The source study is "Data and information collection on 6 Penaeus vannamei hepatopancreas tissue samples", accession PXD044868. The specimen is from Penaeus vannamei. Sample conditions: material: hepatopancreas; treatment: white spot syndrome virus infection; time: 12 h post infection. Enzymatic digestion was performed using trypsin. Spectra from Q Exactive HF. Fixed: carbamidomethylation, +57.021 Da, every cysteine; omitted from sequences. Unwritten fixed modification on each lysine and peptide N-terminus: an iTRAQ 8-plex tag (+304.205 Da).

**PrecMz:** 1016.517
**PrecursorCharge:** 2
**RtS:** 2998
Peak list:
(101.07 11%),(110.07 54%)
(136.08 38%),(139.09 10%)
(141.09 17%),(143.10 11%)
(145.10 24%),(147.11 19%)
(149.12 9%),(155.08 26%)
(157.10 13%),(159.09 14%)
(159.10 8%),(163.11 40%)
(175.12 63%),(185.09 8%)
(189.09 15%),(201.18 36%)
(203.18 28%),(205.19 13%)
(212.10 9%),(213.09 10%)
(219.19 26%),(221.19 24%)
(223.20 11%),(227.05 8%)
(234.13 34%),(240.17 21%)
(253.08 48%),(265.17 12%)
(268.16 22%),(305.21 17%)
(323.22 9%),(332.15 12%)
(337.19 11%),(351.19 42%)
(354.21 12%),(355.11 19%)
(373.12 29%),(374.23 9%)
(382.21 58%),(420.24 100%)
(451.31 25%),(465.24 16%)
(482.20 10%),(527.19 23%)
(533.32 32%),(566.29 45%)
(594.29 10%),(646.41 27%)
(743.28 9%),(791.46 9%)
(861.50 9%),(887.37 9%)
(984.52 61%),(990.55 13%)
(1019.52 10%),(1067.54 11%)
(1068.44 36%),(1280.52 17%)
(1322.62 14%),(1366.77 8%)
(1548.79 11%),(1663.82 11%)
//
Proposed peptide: DLLSQELM[Oxidation]TDYLDR (prob. 99%)
Molecular formula: C80[13C]7H142N21[15N]O31S
Bonds covered: 7 of 13
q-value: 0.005
Observed mass: 2031.019 Da
Order not shown by the fragments: S4-Q5, L7-D10, Y11-D13
Peak annotations: b1 420.24, y1 175.12, precursor-CH4SO++ 984.52, y4 566.29, immonium Y 136.08, b2 533.32, b3 646.41, y11-CH4SO 1322.62, b6 990.55, immonium Q 101.07, y13-CH4SO 1548.79, b5 861.50